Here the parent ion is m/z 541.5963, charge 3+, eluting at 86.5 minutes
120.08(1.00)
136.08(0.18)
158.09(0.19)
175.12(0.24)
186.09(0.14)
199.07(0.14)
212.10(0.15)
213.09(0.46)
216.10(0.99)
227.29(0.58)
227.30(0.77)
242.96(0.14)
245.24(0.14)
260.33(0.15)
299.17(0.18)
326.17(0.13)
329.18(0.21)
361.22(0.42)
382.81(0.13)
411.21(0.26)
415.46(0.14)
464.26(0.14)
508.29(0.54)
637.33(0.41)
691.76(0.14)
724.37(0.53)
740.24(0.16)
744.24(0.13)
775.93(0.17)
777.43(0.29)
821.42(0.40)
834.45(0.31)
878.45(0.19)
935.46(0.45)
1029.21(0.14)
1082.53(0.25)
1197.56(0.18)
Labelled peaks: 175.12 -> y1, 361.22 -> y3, 508.29 -> y4, 637.33 -> y5, 724.37 -> y6, 821.42 -> y7, 411.21 -> y7++, 878.45 -> y8, 935.46 -> y9, 1082.53 -> y10, 1197.56 -> y11, 216.10 -> b2, 329.18 -> b3, 158.09 -> y1-NH3, 199.07 -> b2-NH3, 212.10 -> int(GGP), 213.09 -> int(PD), 326.17 -> int(LPD), 120.08 -> Imm-F
ID: TNLPDFGGPSEFSVR
Confidence in the match: 0.99
Mods: none | Matched intensity: 64% | Backbone bonds with an ion: 12 of 14 | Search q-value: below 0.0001 | From protein: Sorting nexin 2A (SNX2A, Q8L5Z7) | Order taken from the database: T1-N2, S13-V14

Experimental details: This one is from Arabidopsis thaliana. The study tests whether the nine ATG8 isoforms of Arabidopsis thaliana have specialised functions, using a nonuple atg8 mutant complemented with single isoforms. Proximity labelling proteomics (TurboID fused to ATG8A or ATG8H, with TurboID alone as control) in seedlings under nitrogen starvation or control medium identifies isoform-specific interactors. Sample conditions: strain: Col-0; material: seedlings, 7-day-old; extract: streptavidin pull-down of biotinylated proteins, on-bead trypsin digest. Peptides were generated by digestion with trypsin. MS/MS on Orbitrap Exploris 480, fragmentation by HCD.